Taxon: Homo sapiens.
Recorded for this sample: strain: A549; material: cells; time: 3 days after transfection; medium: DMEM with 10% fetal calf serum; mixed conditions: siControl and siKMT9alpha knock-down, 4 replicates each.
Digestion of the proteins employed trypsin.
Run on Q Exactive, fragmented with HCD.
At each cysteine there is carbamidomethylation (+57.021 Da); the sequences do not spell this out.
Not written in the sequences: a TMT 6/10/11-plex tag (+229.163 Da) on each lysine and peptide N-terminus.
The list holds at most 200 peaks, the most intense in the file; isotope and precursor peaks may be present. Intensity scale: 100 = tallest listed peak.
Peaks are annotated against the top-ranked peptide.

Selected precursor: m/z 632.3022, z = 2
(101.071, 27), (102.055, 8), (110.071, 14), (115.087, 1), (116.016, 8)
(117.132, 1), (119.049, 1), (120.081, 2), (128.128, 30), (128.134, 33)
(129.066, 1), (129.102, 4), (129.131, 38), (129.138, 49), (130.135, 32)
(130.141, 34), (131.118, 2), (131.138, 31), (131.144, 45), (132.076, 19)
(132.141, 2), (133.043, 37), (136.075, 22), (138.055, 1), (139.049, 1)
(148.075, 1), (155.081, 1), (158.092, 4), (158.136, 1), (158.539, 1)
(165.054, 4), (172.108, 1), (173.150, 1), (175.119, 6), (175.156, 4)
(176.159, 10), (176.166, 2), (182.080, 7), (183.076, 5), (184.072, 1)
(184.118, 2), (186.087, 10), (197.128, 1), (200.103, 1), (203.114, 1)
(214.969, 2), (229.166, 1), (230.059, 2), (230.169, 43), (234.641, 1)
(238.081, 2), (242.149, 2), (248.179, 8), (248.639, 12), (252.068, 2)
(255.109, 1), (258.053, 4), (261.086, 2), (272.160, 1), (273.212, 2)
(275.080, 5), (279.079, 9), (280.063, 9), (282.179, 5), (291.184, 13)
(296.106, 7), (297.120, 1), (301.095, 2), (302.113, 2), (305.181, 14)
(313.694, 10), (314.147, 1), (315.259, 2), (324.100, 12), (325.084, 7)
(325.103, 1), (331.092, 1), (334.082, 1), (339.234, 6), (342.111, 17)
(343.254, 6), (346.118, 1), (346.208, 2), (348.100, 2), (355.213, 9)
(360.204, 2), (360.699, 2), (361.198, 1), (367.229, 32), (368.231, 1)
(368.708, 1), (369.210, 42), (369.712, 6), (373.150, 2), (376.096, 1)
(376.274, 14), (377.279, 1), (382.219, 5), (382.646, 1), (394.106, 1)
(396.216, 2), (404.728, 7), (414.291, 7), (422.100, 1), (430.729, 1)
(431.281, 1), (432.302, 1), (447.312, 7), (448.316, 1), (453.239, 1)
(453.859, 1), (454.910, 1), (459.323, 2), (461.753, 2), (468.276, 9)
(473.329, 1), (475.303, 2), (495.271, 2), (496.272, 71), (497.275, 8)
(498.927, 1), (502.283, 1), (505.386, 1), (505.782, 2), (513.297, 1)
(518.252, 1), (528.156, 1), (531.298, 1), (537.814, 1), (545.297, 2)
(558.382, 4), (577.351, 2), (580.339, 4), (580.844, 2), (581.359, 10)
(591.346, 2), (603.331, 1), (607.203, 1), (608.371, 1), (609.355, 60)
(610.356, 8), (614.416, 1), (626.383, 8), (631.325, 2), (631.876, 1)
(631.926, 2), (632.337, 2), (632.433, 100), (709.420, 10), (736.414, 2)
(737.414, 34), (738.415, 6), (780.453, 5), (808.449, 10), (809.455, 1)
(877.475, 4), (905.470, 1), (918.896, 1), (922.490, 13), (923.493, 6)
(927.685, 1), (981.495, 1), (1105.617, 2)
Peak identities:
m/z 182.080: y1+
m/z 342.111: y2+
m/z 367.229: b1+
m/z 496.272: b2+
m/z 609.355: b3+
m/z 737.414: b4+
m/z 369.210: b4++
m/z 808.449: b5+
m/z 404.728: b5++
m/z 922.490: b6+
m/z 461.753: b6++
m/z 324.100: y2-H2O+
m/z 591.346: b3-H2O+
m/z 360.204: b4-H2O++
m/z 360.699: b4-NH3++
m/z 396.216: b5-NH3++
m/z 905.470: b6-NH3+
m/z 453.239: b6-NH3++
m/z 339.234: a1+
m/z 468.276: a2+
m/z 581.359: a3+
m/z 709.420: a4+
m/z 780.453: a5+
m/z 158.092: int AN-CO
m/z 172.108: int QA-CO
m/z 186.087: int AN
m/z 200.103: int QA
m/z 242.149: int LQ
m/z 275.080: int NC
m/z 314.147: int QAN
m/z 346.118: int ANC
m/z 101.071: imm(Q)
m/z 102.055: imm(E)
m/z 110.071: imm(H)
m/z 133.043: imm(C(cam))
m/z 136.075: imm(Y)
m/z 230.169: whole tag
m/z 128.128: tag reporter
m/z 128.134: tag reporter
m/z 129.131: tag reporter
m/z 129.138: tag reporter
m/z 130.135: tag reporter
m/z 130.141: tag reporter
m/z 131.138: tag reporter
m/z 131.144: tag reporter
m/z 132.141: tag reporter M+1
m/z 325.103: y2-H2O+ M+1
m/z 361.198: b4-NH3++ M+1
m/z 368.231: b1+ M+1
m/z 369.712: b4++ M+1
m/z 497.275: b2+ M+1
m/z 610.356: b3+ M+1
m/z 738.415: b4+ M+1
m/z 809.455: b5+ M+1
m/z 923.493: b6+ M+1
Putative peptide: HELQANCY
Confidence: very high
Modifications: only the fixed ones; Theoretical neutral mass: 1262.5917 Da; Share of listed intensity explained: 66%; Bonds covered: 7 of 7; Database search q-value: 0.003; Protein match: Cofilin-1 (CFL1, P23528); Position in protein: 133-140; Specificity: one end was not made by the enzyme